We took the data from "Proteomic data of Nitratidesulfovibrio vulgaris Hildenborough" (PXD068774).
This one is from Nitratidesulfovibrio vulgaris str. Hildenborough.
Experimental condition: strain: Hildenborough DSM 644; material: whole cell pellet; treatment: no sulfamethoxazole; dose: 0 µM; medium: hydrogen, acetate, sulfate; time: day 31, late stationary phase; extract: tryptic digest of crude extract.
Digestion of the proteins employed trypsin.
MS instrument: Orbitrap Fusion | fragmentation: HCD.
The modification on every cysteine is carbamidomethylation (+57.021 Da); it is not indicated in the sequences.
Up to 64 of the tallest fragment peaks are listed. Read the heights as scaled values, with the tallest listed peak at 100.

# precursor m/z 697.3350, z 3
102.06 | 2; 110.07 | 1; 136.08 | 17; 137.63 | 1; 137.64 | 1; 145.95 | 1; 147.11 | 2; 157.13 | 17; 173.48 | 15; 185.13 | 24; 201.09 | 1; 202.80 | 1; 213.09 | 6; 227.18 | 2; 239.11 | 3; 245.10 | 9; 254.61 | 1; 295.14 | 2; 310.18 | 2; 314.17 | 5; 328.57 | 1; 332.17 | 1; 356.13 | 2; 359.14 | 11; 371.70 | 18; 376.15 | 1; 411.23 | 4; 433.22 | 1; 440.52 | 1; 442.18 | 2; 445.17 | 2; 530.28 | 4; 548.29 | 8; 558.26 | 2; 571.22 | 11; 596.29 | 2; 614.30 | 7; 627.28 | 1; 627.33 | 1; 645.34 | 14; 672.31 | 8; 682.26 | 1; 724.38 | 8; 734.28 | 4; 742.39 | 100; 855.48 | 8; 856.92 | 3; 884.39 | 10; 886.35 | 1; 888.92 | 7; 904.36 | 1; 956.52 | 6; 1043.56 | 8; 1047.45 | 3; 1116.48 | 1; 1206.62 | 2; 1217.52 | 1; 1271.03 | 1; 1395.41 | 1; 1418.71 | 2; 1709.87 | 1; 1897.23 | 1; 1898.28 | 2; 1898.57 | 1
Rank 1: LAEPM[+15.9949]NPDYSTLPPHTYK, probability 0.99
PTMs: oxidation on M5; Molecular formula: C94H140N22O30S; Calculated mass: 2088.9826 Da; Precursor mass error: +0.3 ppm; Share of listed intensity explained: 87%; Cleavages seen: 14 of 17; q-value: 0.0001; Source protein: Lipoprotein, putative (DVU_0148, Q72FR5)
Matched peaks: 742.39 (y6), 185.13 (b2), 371.70 (y6++), 157.13 (a2), 136.08 (imm Y), 645.34 (y5), 571.22 (internal PM[+15.9949]NPD), 359.14 (internal PM[+15.9949]N), 884.39 (b8), 245.10 (internal PM[+15.9949]), 548.29 (y4), 672.31 (b6), 1043.56 (y9), 724.38 (y6-H2O), 855.48 (y7), 888.92 (y15++), 956.52 (y8), 213.09 (internal PD), 314.17 (b3), 734.28 (internal PM[+15.9949]NPDY), 411.23 (b4), 530.28 (y4-H2O), 1047.45 (b9), 856.92 (y15-CH4SO++), 239.11 (internal HT), 1206.62 (y10), 445.17 (internal AEPM[+15.9949]), 147.11 (y1), 1418.71 (y12), 596.29 (internal PPHTY), 310.18 (y2), 558.26 (b5), 102.06 (imm E), 110.07 (imm H), 1217.52 (b11-H2O), 201.09 (internal AE), 376.15 (internal PDY), 627.33 (y5-H2O), 1116.48 (b10-H2O), 433.22 (internal PPHT), 332.17 (internal PPH)